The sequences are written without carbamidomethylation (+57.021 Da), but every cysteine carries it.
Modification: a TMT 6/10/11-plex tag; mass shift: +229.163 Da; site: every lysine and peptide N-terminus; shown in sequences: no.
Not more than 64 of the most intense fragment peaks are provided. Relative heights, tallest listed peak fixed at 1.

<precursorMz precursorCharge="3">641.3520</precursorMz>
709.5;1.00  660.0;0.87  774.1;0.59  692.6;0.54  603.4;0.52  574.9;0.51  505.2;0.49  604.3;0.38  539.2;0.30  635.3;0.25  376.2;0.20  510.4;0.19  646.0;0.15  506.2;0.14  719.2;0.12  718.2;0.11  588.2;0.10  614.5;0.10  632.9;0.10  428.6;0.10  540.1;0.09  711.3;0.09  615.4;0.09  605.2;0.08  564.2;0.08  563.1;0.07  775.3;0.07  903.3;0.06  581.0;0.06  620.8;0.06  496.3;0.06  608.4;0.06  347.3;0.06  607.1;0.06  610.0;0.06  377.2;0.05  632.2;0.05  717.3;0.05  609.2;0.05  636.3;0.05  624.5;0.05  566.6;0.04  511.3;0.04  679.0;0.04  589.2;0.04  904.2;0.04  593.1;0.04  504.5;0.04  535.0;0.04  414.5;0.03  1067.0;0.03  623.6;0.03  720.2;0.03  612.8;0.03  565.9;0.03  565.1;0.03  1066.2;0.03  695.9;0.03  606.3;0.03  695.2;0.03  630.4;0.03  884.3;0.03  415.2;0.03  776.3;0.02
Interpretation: ATHPGYYEGLVEK, probability 0.99
Modified residues: only the fixed ones
Chemical formula: C83[13C]8H138N18[15N]2O25
Theoretical neutral mass: 1921.0351 Da
Precursor mass error: -0.5 ppm
Share of listed intensity explained: 69%
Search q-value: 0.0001
Protein's organism: Mus musculus
Neutral mass: 1921.034 Da
Annotated peaks: 376.2 -> y1, 505.2 -> y2, 604.3 -> y3, 692.6 -> y10^2+, 539.2 -> b3, 428.6 -> b6^2+, 510.4 -> b7^2+, 574.9 -> b8^2+, 603.4 -> b9^2+, 660.0 -> b10^2+, 709.5 -> b11^2+, 774.1 -> b12^2+, 377.2 -> y1 13C, 506.2 -> y2 13C, 540.1 -> b3 13C, 605.2 -> y3 13C

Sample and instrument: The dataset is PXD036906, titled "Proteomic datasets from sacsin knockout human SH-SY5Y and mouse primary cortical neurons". The sample comes from Mus musculus. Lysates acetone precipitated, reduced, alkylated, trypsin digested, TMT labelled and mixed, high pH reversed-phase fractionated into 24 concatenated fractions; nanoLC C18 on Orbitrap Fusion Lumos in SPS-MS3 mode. The protease here was trypsin. The method of fragmentation was CID. Fragment tolerance: 0.5 m/z.